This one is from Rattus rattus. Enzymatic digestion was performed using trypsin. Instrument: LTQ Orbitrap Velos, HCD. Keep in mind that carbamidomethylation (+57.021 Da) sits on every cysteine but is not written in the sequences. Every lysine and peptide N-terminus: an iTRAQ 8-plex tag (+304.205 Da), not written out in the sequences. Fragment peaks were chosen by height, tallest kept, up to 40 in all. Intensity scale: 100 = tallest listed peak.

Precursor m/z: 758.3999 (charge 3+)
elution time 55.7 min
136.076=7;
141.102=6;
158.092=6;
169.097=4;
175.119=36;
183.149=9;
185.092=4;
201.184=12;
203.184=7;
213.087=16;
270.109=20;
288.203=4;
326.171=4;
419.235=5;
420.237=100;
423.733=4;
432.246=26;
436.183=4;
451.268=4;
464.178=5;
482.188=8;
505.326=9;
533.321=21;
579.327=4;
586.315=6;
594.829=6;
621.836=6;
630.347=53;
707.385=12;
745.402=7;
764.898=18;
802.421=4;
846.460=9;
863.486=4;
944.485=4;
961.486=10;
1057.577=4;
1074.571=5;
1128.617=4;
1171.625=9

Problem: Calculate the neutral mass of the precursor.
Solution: 2272.178 Da. Working: subtract the proton mass 1.00728 from the m/z, then multiply by 3.

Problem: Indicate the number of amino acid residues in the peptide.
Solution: Residue count: 17.

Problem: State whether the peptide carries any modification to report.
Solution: Negative.

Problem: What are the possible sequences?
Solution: DLPDGPDAPIDRQQYLR [99%]

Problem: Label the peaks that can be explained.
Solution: 136.076 (imm Y) | 141.102 (int(AP-CO)) | 158.092 (y1-NH3) | 169.097 (int(AP)) | 175.119 (y1) | 185.092 (int(PD-CO)) | 213.087 (int(PD)) | 270.109 (int(PDG)) | 288.203 (y2) | 326.171 (int(LPD)) | 420.237 (b1) | 423.733 (y6-NH3(2+)) | 432.246 (y6(2+)) | 451.268 (y3) | 482.188 (int(PDGPD)) | 505.326 (a2) | 533.321 (b2) | 579.327 (y4) | 586.315 (y9-NH3(2+)) | 594.829 (y9(2+)) | 621.836 (y10-NH3(2+)) | 630.347 (y10(2+)) | 707.385 (y5) | 745.402 (b4) | 764.898 (y13(2+)) | 802.421 (b5) | 846.460 (y6-NH3) | 863.486 (y6) | 961.486 (y7-NH3) | 1074.571 (y8-NH3) | 1171.625 (y9-NH3)

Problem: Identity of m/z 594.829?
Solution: The signal at m/z 594.829 corresponds to y9(2+), namely the last 9 residues (PIDRQQYLR), charge 2+.

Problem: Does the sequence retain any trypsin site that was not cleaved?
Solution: Yes: after R12 (1 in all).

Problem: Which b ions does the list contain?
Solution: b1, b2, b4 and b5.

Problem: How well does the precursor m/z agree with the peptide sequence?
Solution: Calculation gives m/z 758.3991, hence an error of +1.1 ppm.